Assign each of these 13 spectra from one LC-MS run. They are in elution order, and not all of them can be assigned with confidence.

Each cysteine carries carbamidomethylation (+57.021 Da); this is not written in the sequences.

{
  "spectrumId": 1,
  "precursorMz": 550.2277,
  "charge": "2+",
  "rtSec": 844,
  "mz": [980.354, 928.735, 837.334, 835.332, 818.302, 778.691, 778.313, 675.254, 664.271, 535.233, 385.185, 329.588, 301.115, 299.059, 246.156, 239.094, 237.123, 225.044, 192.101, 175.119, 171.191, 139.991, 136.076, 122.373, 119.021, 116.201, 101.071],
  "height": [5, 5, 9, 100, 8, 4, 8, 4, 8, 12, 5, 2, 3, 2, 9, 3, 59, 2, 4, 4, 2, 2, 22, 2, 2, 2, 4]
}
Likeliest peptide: TYGNECEAR - 98%
PTMs: only the fixed ones
Elemental formula: C43H66N14O18S
Intensity explained: 80%
Bonds covered: 6 of 8
Measured neutral mass: 1098.441 Da
Residues the ladder does not order: T1-Y2, C6-E7
Annotated peaks:
- Y immonium, 136.08
- y1, 175.12
- a2, 237.12
- y2, 246.16
- int(GNE), 301.12
- y4, 535.23
- y5, 664.27
- y6, 778.31
- y7-NH3, 818.30
- y7, 835.33

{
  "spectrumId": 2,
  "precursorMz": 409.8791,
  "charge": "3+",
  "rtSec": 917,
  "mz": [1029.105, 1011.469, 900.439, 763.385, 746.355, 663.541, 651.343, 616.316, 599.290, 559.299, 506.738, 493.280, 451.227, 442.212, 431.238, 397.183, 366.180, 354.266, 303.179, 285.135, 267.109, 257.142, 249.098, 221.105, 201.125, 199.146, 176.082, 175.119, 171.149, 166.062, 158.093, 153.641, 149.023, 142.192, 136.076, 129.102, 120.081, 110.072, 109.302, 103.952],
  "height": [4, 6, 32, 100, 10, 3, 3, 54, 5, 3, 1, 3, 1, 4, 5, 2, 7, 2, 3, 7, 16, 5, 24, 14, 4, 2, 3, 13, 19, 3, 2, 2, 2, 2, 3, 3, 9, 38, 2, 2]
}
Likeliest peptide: VVEHFGQQQR - 99%
PTMs: none
Elemental formula: C53H82N18O16
Intensity explained: 87%
Bonds covered: 8 of 9
Measured neutral mass: 1226.615 Da
Residues the ladder does not order: none
Annotated peaks:
- H immonium, 110.07
- F immonium, 120.08
- y1-NH3, 158.09
- a2, 171.15
- y1, 175.12
- b2, 199.15
- int(EH-H2O), 249.10
- int(HF-CO), 257.14
- int(EH), 267.11
- int(HF), 285.14
- y2, 303.18
- int(VEH), 366.18
- y3, 431.24
- y7-NH3++, 442.21
- y8-NH3++, 506.74
- y4, 559.30
- y5-NH3, 599.29
- y5, 616.32
- y6-NH3, 746.36
- y6, 763.39
- y7, 900.44
- y8-H2O, 1011.47

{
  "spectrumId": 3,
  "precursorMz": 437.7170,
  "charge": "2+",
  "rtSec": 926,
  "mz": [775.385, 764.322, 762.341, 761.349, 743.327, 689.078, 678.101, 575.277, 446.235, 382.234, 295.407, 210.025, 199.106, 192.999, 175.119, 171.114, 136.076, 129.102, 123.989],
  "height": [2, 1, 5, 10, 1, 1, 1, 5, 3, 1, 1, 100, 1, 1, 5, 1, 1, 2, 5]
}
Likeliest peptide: LGEEGVDR - 90%
PTMs: none
Elemental formula: C35H59N11O15
Intensity explained: 18%
Bonds covered: 5 of 7
Measured neutral mass: 873.419 Da
Residues the ladder does not order: G5-D7
Annotated peaks:
- b2, 171.11
- y1, 175.12
- y4, 446.24
- y5, 575.28
- y7-H2O, 743.33
- y7, 761.35

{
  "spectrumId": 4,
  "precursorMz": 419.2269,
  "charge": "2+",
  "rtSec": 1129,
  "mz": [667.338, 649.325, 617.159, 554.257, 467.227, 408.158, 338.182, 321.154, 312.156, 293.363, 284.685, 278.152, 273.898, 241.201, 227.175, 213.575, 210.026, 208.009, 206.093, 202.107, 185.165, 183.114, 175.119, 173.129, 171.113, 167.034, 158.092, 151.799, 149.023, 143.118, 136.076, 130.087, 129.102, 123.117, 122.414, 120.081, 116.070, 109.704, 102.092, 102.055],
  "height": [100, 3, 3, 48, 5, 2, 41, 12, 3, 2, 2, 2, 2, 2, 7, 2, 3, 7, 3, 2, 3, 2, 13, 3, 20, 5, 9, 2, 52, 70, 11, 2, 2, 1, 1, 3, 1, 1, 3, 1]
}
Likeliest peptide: AVLSEYR - 85%
PTMs: none
Elemental formula: C37H60N10O12
Intensity explained: 73%
Bonds covered: 5 of 6
Measured neutral mass: 836.439 Da
Residues the ladder does not order: A1-V2
Annotated peaks:
- E immonium, 102.06
- Y immonium, 136.08
- a2, 143.12
- y1-NH3, 158.09
- b2, 171.11
- y1, 175.12
- y2-NH3, 321.15
- y2, 338.18
- y3, 467.23
- y4, 554.26
- y5-H2O, 649.33
- y5, 667.34

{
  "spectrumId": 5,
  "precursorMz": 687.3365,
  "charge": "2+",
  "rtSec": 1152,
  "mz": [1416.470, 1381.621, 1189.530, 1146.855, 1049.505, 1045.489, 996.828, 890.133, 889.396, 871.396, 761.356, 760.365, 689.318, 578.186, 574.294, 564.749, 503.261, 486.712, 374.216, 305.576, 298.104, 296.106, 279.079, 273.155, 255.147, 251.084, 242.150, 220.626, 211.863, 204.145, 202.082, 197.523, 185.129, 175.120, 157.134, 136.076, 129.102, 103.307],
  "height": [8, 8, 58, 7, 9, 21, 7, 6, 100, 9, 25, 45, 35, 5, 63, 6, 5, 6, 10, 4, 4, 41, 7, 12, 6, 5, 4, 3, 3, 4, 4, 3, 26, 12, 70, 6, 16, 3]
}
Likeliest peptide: AIGSGVEADAEQAR - 99%
PTMs: none
Elemental formula: C55H92N18O23
Intensity explained: 69%
Bonds covered: 10 of 13
Measured neutral mass: 1372.658 Da
Residues the ladder does not order: A1-I2, G5-V6, Q12-A13
Annotated peaks:
- a2, 157.13
- y1, 175.12
- b2, 185.13
- int(GSG), 202.08
- b3, 242.15
- y3, 374.22
- y4, 503.26
- y5, 574.29
- y6, 689.32
- y7, 760.37
- y8-H2O, 871.40
- y8, 889.40
- y10, 1045.49
- y12, 1189.53

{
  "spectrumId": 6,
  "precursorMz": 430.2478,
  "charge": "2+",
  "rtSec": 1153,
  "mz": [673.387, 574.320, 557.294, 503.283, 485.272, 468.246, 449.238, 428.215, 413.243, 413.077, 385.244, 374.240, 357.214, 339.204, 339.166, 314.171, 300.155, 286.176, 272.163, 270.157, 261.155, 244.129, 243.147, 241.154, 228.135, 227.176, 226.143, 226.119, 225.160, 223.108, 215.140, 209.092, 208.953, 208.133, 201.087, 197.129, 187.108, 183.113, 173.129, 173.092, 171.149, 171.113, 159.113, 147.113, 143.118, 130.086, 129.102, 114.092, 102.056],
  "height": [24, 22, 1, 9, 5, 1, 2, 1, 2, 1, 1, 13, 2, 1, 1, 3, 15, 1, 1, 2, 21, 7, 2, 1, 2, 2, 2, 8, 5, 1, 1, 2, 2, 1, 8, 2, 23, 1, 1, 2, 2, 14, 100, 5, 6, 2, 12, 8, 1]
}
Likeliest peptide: SVVAELNK - 95%
PTMs: none
Elemental formula: C37H66N10O13
Intensity explained: 86%
Bonds covered: 6 of 7
Measured neutral mass: 858.481 Da
Residues the ladder does not order: S1-V2
Annotated peaks:
- E immonium, 102.06
- y1-H2O, 129.10
- y1-NH3, 130.09
- int(VA-CO), 143.12
- y1, 147.11
- a2, 159.11
- int(VA), 171.11
- int(AE-CO), 173.09
- b2, 187.11
- int(AE), 201.09
- int(LN), 228.14
- y2-H2O, 243.15
- y2-NH3, 244.13
- y2, 261.16
- b3, 286.18
- int(VAE), 300.16
- int(AEL), 314.17
- b4-H2O, 339.20
- b4, 357.21
- y3, 374.24
- int(VAEL), 413.24
- int(AELN), 428.22
- b5-H2O, 468.25
- y4-H2O, 485.27
- y4, 503.28
- y5-NH3, 557.29
- y5, 574.32
- y6, 673.39

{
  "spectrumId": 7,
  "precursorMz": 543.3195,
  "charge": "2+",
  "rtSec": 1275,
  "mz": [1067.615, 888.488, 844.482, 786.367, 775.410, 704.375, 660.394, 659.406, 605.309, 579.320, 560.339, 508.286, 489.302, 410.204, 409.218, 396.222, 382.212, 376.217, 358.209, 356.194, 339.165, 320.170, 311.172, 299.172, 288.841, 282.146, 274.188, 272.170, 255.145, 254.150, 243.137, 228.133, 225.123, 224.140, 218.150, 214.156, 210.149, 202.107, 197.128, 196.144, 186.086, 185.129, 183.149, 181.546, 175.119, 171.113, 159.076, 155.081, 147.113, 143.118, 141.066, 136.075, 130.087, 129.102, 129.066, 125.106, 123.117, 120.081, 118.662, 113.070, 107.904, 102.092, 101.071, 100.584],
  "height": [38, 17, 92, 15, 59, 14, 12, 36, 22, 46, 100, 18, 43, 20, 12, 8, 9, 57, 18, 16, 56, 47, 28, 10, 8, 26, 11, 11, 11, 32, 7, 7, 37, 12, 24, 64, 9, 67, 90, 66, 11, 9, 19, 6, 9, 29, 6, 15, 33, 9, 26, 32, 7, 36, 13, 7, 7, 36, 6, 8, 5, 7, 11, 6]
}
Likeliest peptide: QLGGAVAIGTAK - 99%
PTMs: none
Elemental formula: C47H84N14O15
Intensity explained: 54%
Bonds covered: 9 of 11
Measured neutral mass: 1084.624 Da
Residues the ladder does not order: Q1-L2, G9-T10
Annotated peaks:
- a1, 101.07
- int(GA), 129.07
- y1-H2O, 129.10
- y1-NH3, 130.09
- int(GT-H2O), 141.07
- int(LG-CO), 143.12
- y1, 147.11
- int(GT), 159.08
- int(LG), 171.11
- int(AI), 185.13
- int(GGA), 186.09
- a2, 214.16
- y2, 218.15
- b2-H2O, 224.14
- b2-NH3, 225.12
- int(LGG), 228.13
- b3-NH3, 282.15
- b3, 299.17
- b4-NH3, 339.17
- b4, 356.19
- y4-H2O, 358.21
- y4, 376.22
- b5-H2O, 409.22
- b5-NH3, 410.20
- y5, 489.30
- b6-H2O, 508.29
- y6, 560.34
- b7-H2O, 579.32
- y7, 659.41
- y10, 844.48

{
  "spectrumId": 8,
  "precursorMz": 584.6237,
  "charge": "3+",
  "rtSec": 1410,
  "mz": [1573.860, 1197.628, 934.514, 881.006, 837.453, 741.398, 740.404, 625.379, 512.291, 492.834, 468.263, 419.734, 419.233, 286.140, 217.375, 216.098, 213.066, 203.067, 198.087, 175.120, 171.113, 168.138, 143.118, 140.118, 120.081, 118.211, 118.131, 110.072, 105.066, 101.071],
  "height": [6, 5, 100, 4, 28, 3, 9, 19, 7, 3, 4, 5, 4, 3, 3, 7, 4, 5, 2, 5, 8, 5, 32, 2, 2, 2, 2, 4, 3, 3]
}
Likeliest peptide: GLDSQSTEPPDLSHLR - 99%
PTMs: none
Elemental formula: C73H118N22O28
Intensity explained: 82%
Bonds covered: 8 of 15
Measured neutral mass: 1750.849 Da
Residues the ladder does not order: G1-L2, S4-E8, S13-L15
Annotated peaks:
- Q immonium, 101.07
- H immonium, 110.07
- a2, 143.12
- b2, 171.11
- y1, 175.12
- int(SQ-H2O), 198.09
- int(DS), 203.07
- int(SQ), 216.10
- b3, 286.14
- y7++, 419.23
- y4, 512.29
- y5, 625.38
- y6, 740.40
- y7, 837.45
- y8, 934.51

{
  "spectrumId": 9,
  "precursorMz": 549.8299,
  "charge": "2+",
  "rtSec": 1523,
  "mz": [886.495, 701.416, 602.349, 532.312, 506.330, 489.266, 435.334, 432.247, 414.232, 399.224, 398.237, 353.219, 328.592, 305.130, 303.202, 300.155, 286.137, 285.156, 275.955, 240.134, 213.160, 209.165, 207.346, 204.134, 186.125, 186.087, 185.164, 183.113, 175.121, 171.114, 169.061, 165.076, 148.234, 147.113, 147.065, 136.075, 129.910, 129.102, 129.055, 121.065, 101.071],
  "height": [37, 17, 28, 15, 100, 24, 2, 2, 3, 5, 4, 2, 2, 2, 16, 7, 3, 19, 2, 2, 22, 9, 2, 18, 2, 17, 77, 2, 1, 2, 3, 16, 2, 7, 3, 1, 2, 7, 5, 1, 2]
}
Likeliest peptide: LVGQVLGEVGK - 99%
PTMs: none
Elemental formula: C49H87N13O15
Intensity explained: 65%
Bonds covered: 8 of 10
Measured neutral mass: 1097.645 Da
Residues the ladder does not order: L1-V2, G3-Q4
Annotated peaks:
- Q immonium, 101.07
- y1-H2O, 129.10
- y1, 147.11
- int(LG), 171.11
- a2, 185.16
- int(GQ), 186.09
- y2-H2O, 186.13
- y2, 204.13
- b2, 213.16
- int(VGQ), 285.16
- int(GEV), 286.14
- int(LGE), 300.16
- y3, 303.20
- b4, 398.24
- int(VLGE), 399.22
- y4-H2O, 414.23
- y4, 432.25
- y5, 489.27
- y6, 602.35
- y7, 701.42
- y9, 886.50

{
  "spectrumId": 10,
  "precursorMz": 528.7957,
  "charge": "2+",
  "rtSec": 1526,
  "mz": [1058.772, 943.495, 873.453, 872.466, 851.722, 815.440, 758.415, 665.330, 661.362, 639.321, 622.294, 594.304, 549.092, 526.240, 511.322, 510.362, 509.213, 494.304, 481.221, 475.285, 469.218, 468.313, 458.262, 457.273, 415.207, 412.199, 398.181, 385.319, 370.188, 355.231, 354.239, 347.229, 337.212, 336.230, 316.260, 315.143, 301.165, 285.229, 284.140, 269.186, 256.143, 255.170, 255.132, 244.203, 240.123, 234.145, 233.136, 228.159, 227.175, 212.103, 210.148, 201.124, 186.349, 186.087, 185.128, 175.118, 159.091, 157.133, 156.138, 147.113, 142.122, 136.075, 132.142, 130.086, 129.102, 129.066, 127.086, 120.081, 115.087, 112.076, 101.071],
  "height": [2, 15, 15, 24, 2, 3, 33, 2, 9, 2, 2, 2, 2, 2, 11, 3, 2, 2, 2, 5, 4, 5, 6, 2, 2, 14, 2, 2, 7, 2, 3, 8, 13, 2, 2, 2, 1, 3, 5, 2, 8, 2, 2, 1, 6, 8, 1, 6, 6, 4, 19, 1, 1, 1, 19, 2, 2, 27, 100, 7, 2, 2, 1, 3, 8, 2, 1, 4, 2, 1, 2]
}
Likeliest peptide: LAGGPWQLSK - 99%
PTMs: none
Elemental formula: C49H77N13O13
Intensity explained: 43%
Bonds covered: 9 of 9
Measured neutral mass: 1055.577 Da
Residues the ladder does not order: none
Annotated peaks:
- Q immonium, 101.07
- y1-H2O, 129.10
- y1-NH3, 130.09
- y1, 147.11
- a2, 157.13
- W immonium, 159.09
- b2, 185.13
- int(AGG), 186.09
- int(GGP), 212.10
- y2, 234.15
- y3, 347.23
- int(GGPW), 398.18
- int(PWQ), 412.20
- y4-H2O, 457.27
- y4-NH3, 458.26
- int(GPWQ), 469.22
- y4, 475.29
- y5, 661.36
- y6, 758.42
- y7, 815.44
- y8, 872.47
- y9, 943.50

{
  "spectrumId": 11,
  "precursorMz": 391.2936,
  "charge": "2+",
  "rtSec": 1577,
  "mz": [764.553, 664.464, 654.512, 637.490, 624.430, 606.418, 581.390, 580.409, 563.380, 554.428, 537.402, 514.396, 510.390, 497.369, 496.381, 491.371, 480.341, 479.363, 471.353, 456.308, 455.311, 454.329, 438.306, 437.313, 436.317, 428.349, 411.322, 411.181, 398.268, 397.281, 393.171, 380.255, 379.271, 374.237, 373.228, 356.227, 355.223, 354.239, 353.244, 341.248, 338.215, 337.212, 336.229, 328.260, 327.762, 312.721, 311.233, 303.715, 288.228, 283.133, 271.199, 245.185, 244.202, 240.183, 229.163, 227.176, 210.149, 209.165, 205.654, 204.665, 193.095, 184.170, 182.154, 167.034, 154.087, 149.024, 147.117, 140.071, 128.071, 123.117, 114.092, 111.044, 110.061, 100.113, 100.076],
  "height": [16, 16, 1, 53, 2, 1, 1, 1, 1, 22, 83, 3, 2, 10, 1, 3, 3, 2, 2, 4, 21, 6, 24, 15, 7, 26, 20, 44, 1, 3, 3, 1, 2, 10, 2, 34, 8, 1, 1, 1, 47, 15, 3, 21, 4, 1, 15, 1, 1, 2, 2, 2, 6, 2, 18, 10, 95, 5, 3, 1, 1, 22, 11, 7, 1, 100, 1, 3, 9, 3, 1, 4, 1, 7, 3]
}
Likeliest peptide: unassigned
Measured neutral mass: 780.573 Da

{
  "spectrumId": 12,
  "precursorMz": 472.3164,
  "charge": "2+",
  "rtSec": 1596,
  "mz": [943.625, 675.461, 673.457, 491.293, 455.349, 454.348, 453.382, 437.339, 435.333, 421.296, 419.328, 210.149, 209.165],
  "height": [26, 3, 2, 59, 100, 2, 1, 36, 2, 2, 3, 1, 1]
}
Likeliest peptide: not identified
Measured neutral mass: 942.618 Da

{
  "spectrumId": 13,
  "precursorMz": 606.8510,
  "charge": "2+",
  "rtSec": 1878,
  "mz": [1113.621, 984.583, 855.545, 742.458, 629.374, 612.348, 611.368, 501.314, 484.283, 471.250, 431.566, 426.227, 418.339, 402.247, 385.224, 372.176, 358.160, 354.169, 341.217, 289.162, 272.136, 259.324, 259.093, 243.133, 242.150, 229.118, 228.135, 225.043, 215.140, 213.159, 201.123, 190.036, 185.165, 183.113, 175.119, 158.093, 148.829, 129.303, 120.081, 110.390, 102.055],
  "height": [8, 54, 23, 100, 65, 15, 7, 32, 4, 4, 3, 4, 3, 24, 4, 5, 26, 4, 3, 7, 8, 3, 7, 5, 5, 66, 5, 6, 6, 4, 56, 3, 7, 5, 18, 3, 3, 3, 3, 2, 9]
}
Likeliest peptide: VEELLQVLNR - 99%
PTMs: none
Elemental formula: C53H93N15O17
Intensity explained: 93%
Bonds covered: 9 of 9
Measured neutral mass: 1211.687 Da
Residues the ladder does not order: none
Annotated peaks:
- E immonium, 102.06
- y1-NH3, 158.09
- y1, 175.12
- int(VL-CO), 185.17
- a2, 201.12
- int(VL), 213.16
- int(EL-CO), 215.14
- int(QV), 228.14
- b2, 229.12
- int(LQ), 242.15
- int(EL), 243.13
- int(EE), 259.09
- y2-NH3, 272.14
- y2, 289.16
- int(LQV), 341.22
- int(EEL-H2O), 354.17
- b3, 358.16
- int(EEL), 372.18
- y3-NH3, 385.22
- y3, 402.25
- b4, 471.25
- y4-NH3, 484.28
- y4, 501.31
- y5-NH3, 612.35
- y5, 629.37
- y6, 742.46
- y7, 855.55
- y8, 984.58
- y9, 1113.62

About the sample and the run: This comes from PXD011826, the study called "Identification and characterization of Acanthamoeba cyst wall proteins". Species: Acanthamoeba castellanii str. Neff. Conditions of this sample: strain: Neff; material: purified mature cyst walls. Digestion enzyme: trypsin.